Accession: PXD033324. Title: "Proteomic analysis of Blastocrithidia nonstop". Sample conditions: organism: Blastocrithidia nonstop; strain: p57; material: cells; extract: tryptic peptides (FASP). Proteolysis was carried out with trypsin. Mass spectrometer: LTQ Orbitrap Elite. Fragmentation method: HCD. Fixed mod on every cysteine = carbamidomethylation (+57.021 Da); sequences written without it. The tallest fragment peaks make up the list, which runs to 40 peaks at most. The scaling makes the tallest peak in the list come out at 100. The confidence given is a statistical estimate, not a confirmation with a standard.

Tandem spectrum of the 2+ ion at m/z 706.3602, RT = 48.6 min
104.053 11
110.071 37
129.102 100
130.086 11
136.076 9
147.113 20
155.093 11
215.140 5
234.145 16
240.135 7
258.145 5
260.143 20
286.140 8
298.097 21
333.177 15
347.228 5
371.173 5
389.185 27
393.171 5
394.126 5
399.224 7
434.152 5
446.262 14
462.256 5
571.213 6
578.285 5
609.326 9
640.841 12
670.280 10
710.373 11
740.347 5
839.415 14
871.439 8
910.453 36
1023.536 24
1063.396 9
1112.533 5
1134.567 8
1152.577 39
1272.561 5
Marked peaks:
147.113	y1+
333.177	y3+
446.262	y4+
609.326	y5+
710.373	y6+
839.415	y7+
910.453	y8+
1023.536	y9+
1152.577	y10+
640.841	y11++
260.143	b2+
389.185	b3+
129.102	y1-H2O+
130.086	y1-NH3+
258.145	y2-H2O+
1134.567	y10-H2O+
371.173	b3-H2O+
104.053	M immonium
136.076	Y immonium
Hits:
1) MKEIAETYLGEK (0.99)
Mods: none
Elemental formula: C62H102N14O21S
Monoisotopic mass: 1410.7065 Da
Mass error: -0.4 ppm
Intensity explained: 67%
Backbone bonds with an ion: 10 of 11
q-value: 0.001
Precursor neutral mass: 1410.706 Da
Order not shown by the fragments: G10-E11
Probable co-eluting peptide: HCLCVYDDLSK (2+, m/z 705.31): y2+ 234.145, b2+ 298.097, y3+ 347.228, y4+ 462.256, b4+ 571.213, b5+ 670.280, y6+ 740.347, b8+ 1063.396, y9+ 1112.533, y10+ 1272.561